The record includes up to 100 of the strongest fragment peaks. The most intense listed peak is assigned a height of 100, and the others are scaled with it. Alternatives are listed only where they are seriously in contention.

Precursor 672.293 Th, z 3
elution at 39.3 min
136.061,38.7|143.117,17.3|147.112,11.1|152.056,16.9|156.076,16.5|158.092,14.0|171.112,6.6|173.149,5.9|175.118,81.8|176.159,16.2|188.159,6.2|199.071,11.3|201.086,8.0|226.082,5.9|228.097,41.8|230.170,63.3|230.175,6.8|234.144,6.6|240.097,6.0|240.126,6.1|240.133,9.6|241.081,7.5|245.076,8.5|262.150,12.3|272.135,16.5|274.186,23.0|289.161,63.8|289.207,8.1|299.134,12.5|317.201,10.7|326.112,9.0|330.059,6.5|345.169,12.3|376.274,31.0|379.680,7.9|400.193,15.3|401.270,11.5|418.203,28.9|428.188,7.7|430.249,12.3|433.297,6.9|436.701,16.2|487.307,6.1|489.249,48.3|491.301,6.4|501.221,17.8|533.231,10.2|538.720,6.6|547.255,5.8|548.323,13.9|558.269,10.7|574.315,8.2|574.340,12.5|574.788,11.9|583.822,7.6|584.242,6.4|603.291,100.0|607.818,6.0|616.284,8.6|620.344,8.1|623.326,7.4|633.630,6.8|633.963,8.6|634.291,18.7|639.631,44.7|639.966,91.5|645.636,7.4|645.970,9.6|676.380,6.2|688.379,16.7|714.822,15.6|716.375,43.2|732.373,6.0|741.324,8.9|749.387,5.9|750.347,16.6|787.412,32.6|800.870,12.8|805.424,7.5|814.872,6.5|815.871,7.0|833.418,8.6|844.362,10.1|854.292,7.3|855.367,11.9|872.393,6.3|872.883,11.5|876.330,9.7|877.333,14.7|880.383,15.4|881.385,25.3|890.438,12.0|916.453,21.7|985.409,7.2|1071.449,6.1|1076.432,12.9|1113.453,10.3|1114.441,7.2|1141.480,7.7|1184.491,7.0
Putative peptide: [TMT6plex]-SGDNLAEENS[Phospho]RDENR (confidence 99%)
Modified residues: a TMT 6/10/11-plex tag on the N-terminus and phosphorylation on S10 | Formula: C72[13C]4H125N25[15N]O36P | Share of listed intensity explained: 50% | Cleavages seen: 11 of 14 | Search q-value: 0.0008 | Organism: Homo sapiens | Measured neutral mass: 2013.857 Da | Order not shown by the fragments: G2-D3, E8-S10
Explained peaks: b4 = 603.29; parent-H3PO4 3+ isotope = 639.97; y1 = 175.12; y2 = 289.16; whole tag = 230.17; b3 = 489.25; parent-H3PO4 3+ = 639.63; b5 = 716.38; b6 = 787.41; y3 = 418.20; b7 = 916.45; y8-H3PO4 2+ = 501.22; a5 = 688.38; b12-H3PO4 2+ = 750.35; y2-NH3 = 272.14; y7-H3PO4 2+ = 436.70; y12-H3PO4 2+ = 714.82; y3-H2O = 400.19; y1-NH3 = 158.09; y5 2+ = 345.17; b1 = 317.20; y4 = 533.23; a1 = 289.21; y6-H3PO4 2+ = 379.68; b13-H3PO4 2+ = 814.87; y7-H3PO4 = 872.39

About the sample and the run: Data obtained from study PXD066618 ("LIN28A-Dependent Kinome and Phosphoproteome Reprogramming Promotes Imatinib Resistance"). Sample: Homo sapiens. SP3 cleanup, LysC/trypsin digestion, TMT-11plex labelling with pervanadate-treated pTyr booster channel; SH2-superbinder pTyr enrichment then Ti4+-IMAC pSer/pThr enrichment; high-pH reversed-phase fractionation; nanoLC C18 on a Q Exactive Plus in DDA mode. Sample conditions: material: cells; medium: IMDM with GlutaMAX and 10% fetal bovine serum; extract: pSer/pThr phosphopeptides (Ti4+-IMAC). Proteins were cut into peptides with trypsin. MS/MS on Q Exactive Plus, fragmentation by HCD.